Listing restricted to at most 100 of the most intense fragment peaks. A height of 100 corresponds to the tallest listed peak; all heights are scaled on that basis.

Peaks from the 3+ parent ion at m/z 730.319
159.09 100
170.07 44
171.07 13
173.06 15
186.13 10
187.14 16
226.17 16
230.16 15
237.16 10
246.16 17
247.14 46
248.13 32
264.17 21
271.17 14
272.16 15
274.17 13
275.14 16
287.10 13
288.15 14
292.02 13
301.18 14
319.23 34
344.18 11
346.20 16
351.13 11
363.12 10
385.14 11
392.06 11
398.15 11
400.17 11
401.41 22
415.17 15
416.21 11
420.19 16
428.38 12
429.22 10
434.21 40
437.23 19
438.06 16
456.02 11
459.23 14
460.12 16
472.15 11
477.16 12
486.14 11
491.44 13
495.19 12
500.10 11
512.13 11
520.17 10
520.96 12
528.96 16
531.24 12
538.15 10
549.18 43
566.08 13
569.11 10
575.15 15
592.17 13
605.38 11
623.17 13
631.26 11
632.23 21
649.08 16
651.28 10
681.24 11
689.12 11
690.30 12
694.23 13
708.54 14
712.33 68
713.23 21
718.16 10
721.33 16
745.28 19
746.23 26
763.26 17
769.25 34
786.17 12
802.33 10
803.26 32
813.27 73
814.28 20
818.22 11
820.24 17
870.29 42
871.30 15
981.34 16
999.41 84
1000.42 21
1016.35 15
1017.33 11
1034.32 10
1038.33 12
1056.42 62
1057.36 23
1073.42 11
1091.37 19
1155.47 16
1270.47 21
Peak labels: 159.09 = W immonium | 999.41 = y8 | 813.27 = y7 | 712.33 = y6 | 549.18 = y5 | 434.21 = y4 | 319.23 = y3 | 248.13 = y2 | 803.26 = b7-17 | 746.23 = b6-17 | 1270.47 = y11 | 713.23 = y6 isotope | 1000.42 = y8 isotope | 632.23 = b5-17 | 814.28 = y7 isotope | 745.28 = b6-18 | 1091.37 = b10 | 763.26 = b6 | 820.24 = b7 | 460.12 = b4-17 or b8(2+) | 1155.47 = y10 | 275.14 = y5(2+) or b2-17 | 230.16 = y2-18 | 1016.35 = b9-18 | 301.18 = y3-18 | 694.23 = y6-18 | 292.02 = b2 | 531.24 = y5-18 | 477.16 = b4 | 1017.33 = b9-18 isotope | 1073.42 = b10-18 | 631.26 = b5-18 | 363.12 = b3 | 1034.32 = b9
Best candidate: QYAND[Carbamidomethyl]NGVDGVWTYDDATK (fair, 75%)
Measured neutral mass: 2187.935 Da

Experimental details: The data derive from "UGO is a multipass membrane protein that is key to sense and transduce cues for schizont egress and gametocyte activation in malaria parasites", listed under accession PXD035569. The material is from Plasmodium berghei ANKA. Co-immunoprecipitation from purified gametocytes, on-bead trypsin digestion; nanoLC (Easy nLC1200) ESI-MS/MS on Orbitrap Fusion Lumos, data-dependent acquisition, MS1 at 120000 resolution, 3 s cycle. Sample conditions: strain: ANKA; material: purified gametocytes; extract: co-immunoprecipitation, on-bead trypsin digest. The proteins were cleaved with trypsin. Which instrument? Orbitrap Fusion Lumos. Fragment tolerance: 0.5 m/z.